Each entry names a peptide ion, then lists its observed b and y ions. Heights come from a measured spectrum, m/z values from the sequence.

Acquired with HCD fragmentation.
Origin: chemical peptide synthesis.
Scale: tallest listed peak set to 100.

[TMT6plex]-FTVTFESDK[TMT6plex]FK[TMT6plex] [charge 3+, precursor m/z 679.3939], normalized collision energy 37
440.805 | 100 (y3++)
830.472 | 41 (y10++)
377.239 | 35 (b1)
830.953 | 35 (b10++)
478.286 | 33 (b2)
1156.572 | 33 (b8)
541.834 | 31 (y5++)
730.414 | 30 (y8++)
376.276 | 29 (y1)
577.355 | 25 (b3)
523.344 | 22 (y2)
678.402 | 21 (b4)
779.948 | 20 (y9++)
679.890 | 19 (y7++)
954.513 | 18 (b6)
757.419 | 11 (b9++)
880.602 | 11 (y3)
606.355 | 9 (y6++)
825.471 | 9 (b5)
1082.661 | 9 (y5)
1459.820 | 9 (y8)
1358.772 | 8 (y7)
498.318 | 7 (y4++)
1211.704 | 7 (y6)
995.629 | 4 (y4)
1041.545 | 3 (b7)
1558.888 | 1 (y9)

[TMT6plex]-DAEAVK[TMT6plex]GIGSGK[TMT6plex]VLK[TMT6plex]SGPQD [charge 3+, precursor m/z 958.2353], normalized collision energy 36
345.197 | 100 (b1)
616.314 | 53 (b4)
545.277 | 52 (b3)
901.043 | 48 (b12++)
715.382 | 36 (b5)
860.468 | 32 (y6)
1072.620 | 27 (y8)
973.552 | 26 (y7)
1129.662 | 25 (b7)
359.156 | 23 (y3)
621.877 | 23 (b8++)
950.577 | 21 (b13++)
565.335 | 20 (b7++)
536.824 | 18 (b6++)
815.980 | 16 (y12++)
1242.746 | 15 (b8)
650.387 | 13 (b9++)
1079.662 | 13 (y15++)
1164.714 | 10 (y17++)
1007.119 | 9 (b14++)
416.178 | 8 (y4)
787.469 | 8 (y11++)
872.522 | 8 (y13++)
1185.748 | 8 (b15++)
1264.754 | 8 (y19++)
1386.799 | 8 (b10)
1486.899 | 7 (y10)
1630.953 | 7 (y12)
1129.196 | 6 (y16++)
693.903 | 5 (b10++)
1801.079 | 5 (b12)

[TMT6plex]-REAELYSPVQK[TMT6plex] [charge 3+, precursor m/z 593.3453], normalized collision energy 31
539.790 | 100 (b7++)
504.334 | 92 (y2)
700.456 | 87 (y4)
350.731 | 76 (y4++)
496.274 | 54 (b6++)
1078.573 | 38 (b7)
376.276 | 36 (y1)
603.403 | 33 (y3)
787.488 | 32 (y5)
637.851 | 31 (b9++)
358.200 | 26 (b4++)
394.247 | 26 (y5++)
991.541 | 26 (b6)
588.317 | 23 (b8++)
414.742 | 22 (b5++)
828.478 | 17 (b5)
701.880 | 11 (b10++)
715.394 | 10 (b4)
950.551 | 6 (y6)
252.671 | 4 (y2++)
302.205 | 4 (y3++)
1274.694 | 4 (b9)
258.161 | 3 (b2++)
1063.635 | 3 (y7)
293.679 | 2 (b3++)
386.271 | 1 (b1)
515.314 | 1 (b2)
1263.715 | 1 (y9)

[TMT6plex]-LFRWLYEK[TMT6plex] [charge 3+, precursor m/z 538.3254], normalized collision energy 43
668.382 | 100 (y3)
376.276 | 90 (y1)
505.318 | 85 (y2)
323.716 | 62 (b3++)
343.254 | 55 (b1)
490.323 | 34 (b2)
781.466 | 29 (y4)
967.545 | 17 (y5)
619.350 | 15 (b7++)
635.861 | 14 (y7++)
416.755 | 9 (b4++)
473.297 | 7 (b5++)
554.829 | 7 (b6++)
646.424 | 7 (b3)
562.327 | 5 (y6++)
334.694 | 2 (y3++)
945.587 | 2 (b5)
1237.693 | 2 (b7)

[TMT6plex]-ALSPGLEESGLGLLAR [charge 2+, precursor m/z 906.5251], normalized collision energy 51
301.207 | 100 (b1)
175.119 | 39 (y1)
414.291 | 34 (b2)
501.323 | 27 (b3)
655.398 | 25 (b5)
768.482 | 9 (b6)
246.156 | 6 (y2)
786.483 | 5 (y8)
359.240 | 4 (y3)
472.324 | 3 (y4)
642.430 | 2 (y6)
699.451 | 2 (y7)
915.526 | 2 (y9)
1026.567 | 2 (b8)
1170.620 | 1 (b10)
1311.727 | 1 (y13)

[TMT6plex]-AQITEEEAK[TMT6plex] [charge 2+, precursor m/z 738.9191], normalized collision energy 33
429.266 | 100 (b2)
447.313 | 60 (y2)
301.207 | 59 (b1)
935.488 | 59 (y6)
376.276 | 53 (y1)
542.350 | 52 (b3)
1030.525 | 52 (b7)
705.398 | 38 (y4)
772.440 | 34 (b5)
576.355 | 29 (y3)
901.483 | 29 (b6)
1048.572 | 29 (y7)
834.441 | 26 (y5)
1176.631 | 24 (y8)
643.398 | 20 (b4)
1101.562 | 19 (b8)

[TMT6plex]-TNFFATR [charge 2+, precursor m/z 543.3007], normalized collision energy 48
445.261 | 100 (b2)
175.119 | 97 (y1)
592.329 | 78 (b3)
331.218 | 27 (b1)
739.398 | 26 (b4)
276.167 | 14 (y2)
494.272 | 12 (y4)
347.204 | 9 (y3)
641.341 | 9 (y5)
810.435 | 9 (b5)
755.383 | 5 (y6)

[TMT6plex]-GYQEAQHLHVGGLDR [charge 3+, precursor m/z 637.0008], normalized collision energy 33
753.400 | 100 (y7)
522.259 | 95 (b7++)
906.452 | 68 (b6)
517.273 | 63 (y5)
616.341 | 63 (y6)
175.119 | 47 (y1)
578.801 | 42 (b8++)
647.331 | 37 (b9++)
707.356 | 32 (b4)
866.484 | 32 (y8)
778.393 | 26 (b5)
377.204 | 21 (y7++)
502.275 | 21 (y9++)
578.314 | 16 (b3)
696.865 | 16 (b10++)
867.942 | 16 (b14++)
433.746 | 11 (y8++)
601.823 | 11 (y11++)
1003.543 | 11 (y9)
1043.511 | 11 (b7)
450.255 | 5 (b2)
460.251 | 5 (y4)
1156.595 | 5 (b8)